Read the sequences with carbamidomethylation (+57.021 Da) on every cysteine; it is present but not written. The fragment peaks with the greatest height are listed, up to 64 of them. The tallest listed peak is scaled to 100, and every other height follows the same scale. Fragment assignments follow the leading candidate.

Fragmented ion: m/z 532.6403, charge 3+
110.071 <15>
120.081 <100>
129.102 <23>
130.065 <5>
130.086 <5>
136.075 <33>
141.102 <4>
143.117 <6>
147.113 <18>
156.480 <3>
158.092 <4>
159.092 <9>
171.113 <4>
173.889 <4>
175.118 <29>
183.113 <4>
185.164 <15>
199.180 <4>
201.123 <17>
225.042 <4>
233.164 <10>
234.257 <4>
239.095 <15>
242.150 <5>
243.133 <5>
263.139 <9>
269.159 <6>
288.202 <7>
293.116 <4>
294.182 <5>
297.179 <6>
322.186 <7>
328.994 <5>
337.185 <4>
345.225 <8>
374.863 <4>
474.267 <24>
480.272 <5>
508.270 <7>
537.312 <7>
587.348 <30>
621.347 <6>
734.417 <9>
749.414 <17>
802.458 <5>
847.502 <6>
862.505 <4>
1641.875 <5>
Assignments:
ion	m/z
y1 +R	175.12
y2 +L	288.20
y3 +G	345.23
y4 +E	474.27
y5 +L	587.35
y5²⁺	294.18
y6 +F	734.42
y7 +L	847.50
b3 +ALH	322.19
b4 +W	508.27
b5 +L	621.35
b6 +Q	749.41
b7 +L	862.51
y1-NH3	158.09
a4	480.27
int. GL-CO	143.12
int. GL	171.11
int. LQ	242.15
int. LE	243.13
imm H	110.07
imm F	120.08
imm W	159.09
Leading candidate: ALHWLQLFLEGLR [99%]
Modified residues: none | Calculated mass: 1594.8984 Da | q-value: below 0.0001 | Protein's organism: Homo sapiens

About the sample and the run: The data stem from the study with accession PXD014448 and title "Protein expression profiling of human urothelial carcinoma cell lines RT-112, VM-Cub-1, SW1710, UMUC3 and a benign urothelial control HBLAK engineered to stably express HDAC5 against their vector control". The origin of the sample is Homo sapiens. The sample: strain: VM-CUB-1; material: cultured cells; genotype: HDAC5 overexpression (lentiviral); health: urothelial carcinoma; medium: DMEM GlutaMAX with 10% fetal calf serum. The protease here was trypsin. Fragmentation by HCD; spectra measured on Q Exactive.